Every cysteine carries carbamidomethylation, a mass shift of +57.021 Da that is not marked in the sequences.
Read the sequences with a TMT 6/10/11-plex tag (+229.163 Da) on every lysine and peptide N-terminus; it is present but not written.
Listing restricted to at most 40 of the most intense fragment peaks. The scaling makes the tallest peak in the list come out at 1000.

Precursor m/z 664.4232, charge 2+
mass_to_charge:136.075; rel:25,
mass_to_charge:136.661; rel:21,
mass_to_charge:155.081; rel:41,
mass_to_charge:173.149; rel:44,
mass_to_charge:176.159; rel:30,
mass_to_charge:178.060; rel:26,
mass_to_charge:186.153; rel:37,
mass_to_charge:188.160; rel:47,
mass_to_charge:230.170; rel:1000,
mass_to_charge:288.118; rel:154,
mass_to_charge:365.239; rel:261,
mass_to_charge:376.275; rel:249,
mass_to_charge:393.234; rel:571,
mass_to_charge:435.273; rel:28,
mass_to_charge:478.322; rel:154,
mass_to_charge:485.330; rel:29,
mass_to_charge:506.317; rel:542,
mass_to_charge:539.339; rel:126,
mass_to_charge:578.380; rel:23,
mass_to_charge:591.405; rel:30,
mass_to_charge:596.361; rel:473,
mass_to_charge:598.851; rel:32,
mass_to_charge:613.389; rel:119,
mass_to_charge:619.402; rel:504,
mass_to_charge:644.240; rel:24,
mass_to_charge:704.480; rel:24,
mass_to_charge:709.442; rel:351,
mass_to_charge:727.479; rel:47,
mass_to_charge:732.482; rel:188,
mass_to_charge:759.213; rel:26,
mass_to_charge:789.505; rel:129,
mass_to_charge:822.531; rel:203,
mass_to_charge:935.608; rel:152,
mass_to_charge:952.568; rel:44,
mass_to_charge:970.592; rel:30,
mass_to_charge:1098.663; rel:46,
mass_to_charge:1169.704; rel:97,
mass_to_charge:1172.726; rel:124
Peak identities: 376.275 [y1]; 709.442 [y4]; 822.531 [y5]; 935.608 [y6]; 393.234 [b1]; 506.317 [b2]; 619.402 [b3]; 952.568 [b6]; 365.239 [a1]; 478.322 [a2]; 591.405 [a3]; 136.075 [Imm-Y]; 230.170 [tag ion]
Suggested sequence: YLLVSFK
Confidence: more likely than not, 75%

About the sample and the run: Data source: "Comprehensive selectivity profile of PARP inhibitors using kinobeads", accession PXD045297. The analysed material came from Homo sapiens. Experimental condition: material: lysate mix of HEK293, K-562, HepG2 cells and placenta; method: kinobeads pull-down, TMT labelled. Proteolysis: trypsin.